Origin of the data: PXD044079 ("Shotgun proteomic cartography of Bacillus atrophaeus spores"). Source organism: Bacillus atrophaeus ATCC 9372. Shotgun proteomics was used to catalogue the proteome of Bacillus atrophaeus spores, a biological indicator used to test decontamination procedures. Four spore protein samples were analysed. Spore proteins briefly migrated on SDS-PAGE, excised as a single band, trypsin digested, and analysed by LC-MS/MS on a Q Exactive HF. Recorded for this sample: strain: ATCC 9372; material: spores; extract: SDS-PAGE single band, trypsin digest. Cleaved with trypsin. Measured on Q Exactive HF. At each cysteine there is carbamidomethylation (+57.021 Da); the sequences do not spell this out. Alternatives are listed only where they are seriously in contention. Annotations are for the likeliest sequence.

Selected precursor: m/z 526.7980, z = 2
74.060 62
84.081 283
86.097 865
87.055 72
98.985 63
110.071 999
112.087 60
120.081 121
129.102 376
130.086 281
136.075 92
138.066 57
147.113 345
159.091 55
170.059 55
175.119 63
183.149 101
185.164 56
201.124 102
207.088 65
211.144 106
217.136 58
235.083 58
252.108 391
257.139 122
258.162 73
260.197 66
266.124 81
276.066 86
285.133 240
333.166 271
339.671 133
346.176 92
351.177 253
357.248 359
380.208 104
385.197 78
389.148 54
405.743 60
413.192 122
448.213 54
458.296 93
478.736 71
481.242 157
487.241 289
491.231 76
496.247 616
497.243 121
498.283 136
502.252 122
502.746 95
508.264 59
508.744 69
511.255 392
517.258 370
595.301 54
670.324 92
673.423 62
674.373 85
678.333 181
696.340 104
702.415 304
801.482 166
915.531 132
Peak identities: 147.113 -> y1, 260.197 -> y2, 357.248 -> y3, 458.296 -> y4, 702.415 -> y6, 801.482 -> y7, 915.531 -> y8, 252.108 -> b2, 351.177 -> b3, 595.301 -> b5, 696.340 -> b6, 129.102 -> y1-18, 130.086 -> y1-17, 235.083 -> b2-17, 333.166 -> b3-18, 678.333 -> b6-18, 339.671 -> b6-18^2, 183.149 -> internal PI-28, 211.144 -> internal PI, 346.176 -> internal PFT, 74.060 -> imm. T, 84.081 -> imm. K-17, 86.097 -> imm. L/I, 87.055 -> imm. N, 110.071 -> imm. H, 120.081 -> imm. F
Assignment: HNVPFTPIK, 99%
Mods: none
Precursor mass error: -0.0 ppm
Backbone bonds with an ion: 7 of 8
From protein: Aminohydrolase (BATR1942_04195, A0ABM5LV14)
Position in protein: 123-131
Organism: Bacillus atrophaeus
Order taken from the database: P4-F5